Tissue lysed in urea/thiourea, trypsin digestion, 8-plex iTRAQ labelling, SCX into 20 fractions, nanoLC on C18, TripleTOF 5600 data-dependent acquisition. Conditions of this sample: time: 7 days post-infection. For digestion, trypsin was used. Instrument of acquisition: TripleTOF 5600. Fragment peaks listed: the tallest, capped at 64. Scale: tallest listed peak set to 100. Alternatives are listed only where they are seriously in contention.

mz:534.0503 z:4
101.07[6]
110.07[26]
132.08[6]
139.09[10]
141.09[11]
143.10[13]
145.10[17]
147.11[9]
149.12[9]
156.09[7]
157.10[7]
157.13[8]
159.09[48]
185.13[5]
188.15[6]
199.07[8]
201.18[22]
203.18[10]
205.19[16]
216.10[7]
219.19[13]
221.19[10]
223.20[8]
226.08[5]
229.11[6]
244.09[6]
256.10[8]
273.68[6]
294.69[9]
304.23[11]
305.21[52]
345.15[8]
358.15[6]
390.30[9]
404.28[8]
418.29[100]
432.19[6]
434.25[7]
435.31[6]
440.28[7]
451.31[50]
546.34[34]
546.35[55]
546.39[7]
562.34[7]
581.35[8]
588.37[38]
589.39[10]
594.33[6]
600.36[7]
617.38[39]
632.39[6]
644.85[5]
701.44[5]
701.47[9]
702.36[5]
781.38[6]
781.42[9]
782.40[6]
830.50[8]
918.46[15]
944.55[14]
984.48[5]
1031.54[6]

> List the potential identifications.
#1 (itraq8)-LQALDTGWNELHK(itraq8) - 0.99

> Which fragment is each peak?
{"451.31": "y1", "588.37": "y2", "701.47": "y3", "830.50": "y4", "944.55": "y5", "594.33": "y7^2", "644.85": "y8^2", "702.36": "y9^2", "418.29": "b1", "546.35": "b2", "617.38": "b3", "600.36": "b3-NH3", "390.30": "a1", "589.39": "a3", "157.13": "int. AL-CO", "185.13": "int. AL", "345.15": "int. TGW", "358.15": "int. GWN", "101.07": "Imm-Q", "110.07": "Imm-H", "159.09": "Imm-W", "305.21": "tag ion"}

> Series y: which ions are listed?
y1, y2, y3, y4, y5, y7, y8 and y9.

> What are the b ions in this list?
b1, b2 and b3.

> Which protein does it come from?
Spectrin beta chain (SPTBN1, A0ABI7VQT8), residues 1144 to 1156.